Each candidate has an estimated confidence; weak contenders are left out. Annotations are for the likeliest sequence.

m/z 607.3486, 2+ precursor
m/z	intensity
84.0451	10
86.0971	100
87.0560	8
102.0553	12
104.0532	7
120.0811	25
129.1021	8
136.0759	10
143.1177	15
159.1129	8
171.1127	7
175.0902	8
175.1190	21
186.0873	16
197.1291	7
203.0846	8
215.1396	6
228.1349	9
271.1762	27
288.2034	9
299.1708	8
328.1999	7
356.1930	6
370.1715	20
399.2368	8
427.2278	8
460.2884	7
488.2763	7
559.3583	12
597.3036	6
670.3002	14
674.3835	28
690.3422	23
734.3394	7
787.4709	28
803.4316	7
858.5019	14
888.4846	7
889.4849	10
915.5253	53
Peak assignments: {"175.1190": "y_1+ +R", "460.2884": "y_4+ +VSV", "559.3583": "y_5+ +V", "674.3835": "y_6+ +D", "787.4709": "y_7+ +I", "858.5019": "y_8+ +A", "915.5253": "y_9+ +G", "186.0873": "b_3+ +AGG", "299.1708": "b_4+ +L", "356.1930": "b_5+ +G", "427.2278": "b_6+ +A", "271.1762": "a_4+", "328.1999": "a_5+", "399.2368": "a_6+", "143.1177": "internal-GL-CO", "171.1127": "internal-GL", "228.1349": "internal-GGL", "86.0971": "imm L/I"}
Candidate: AGGLGAIDVVSVR, 99%
Modified residues: none
Chemical formula: C52H92N16O17
Calculated mass: 1212.6826 Da
Error: +0.0 ppm
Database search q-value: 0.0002
Precursor neutral mass: 1212.683 Da
Order taken from the database: A1-G3, V10-V12

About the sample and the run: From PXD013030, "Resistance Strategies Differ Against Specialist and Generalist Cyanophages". Recorded for this sample: organism: Synechococcus; treatment: uninfected. Cleaved with trypsin. Mass spectrometer Q Exactive, fragmentation HCD.